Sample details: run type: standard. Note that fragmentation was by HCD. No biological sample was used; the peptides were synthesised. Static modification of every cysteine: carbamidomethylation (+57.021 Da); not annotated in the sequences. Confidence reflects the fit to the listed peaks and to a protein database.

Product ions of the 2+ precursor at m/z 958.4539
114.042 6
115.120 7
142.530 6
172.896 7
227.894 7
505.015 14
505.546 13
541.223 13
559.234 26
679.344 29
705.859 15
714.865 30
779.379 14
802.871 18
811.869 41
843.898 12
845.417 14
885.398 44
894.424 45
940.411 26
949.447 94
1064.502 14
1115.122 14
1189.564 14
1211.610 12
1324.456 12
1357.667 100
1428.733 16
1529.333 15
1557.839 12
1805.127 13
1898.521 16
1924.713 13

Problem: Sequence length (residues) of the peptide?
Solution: A total of 18 residues.

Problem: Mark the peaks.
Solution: 845.417 -> y7 | 1189.564 -> y10 | 1357.667 -> y12 | 679.344 -> y12(2+) | 1428.733 -> y13 | 714.865 -> y13(2+) | 779.379 -> y14(2+) | 843.898 -> y15(2+) | 894.424 -> y16(2+) | 559.234 -> b6 | 811.869 -> b16(2+) | 885.398 -> b17(2+) | 705.859 -> y13-18(2+) | 541.223 -> b6-18 | 802.871 -> b16-18(2+) | 949.447 -> precursor-18(2+)

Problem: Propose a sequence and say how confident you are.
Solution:
#1 GATEEAPAKESPHTSEFK (prob. 0.99)

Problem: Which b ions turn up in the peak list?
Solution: b6, b16 and b17.

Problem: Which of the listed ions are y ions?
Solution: y7, y10, y12, y13, y14, y15 and y16.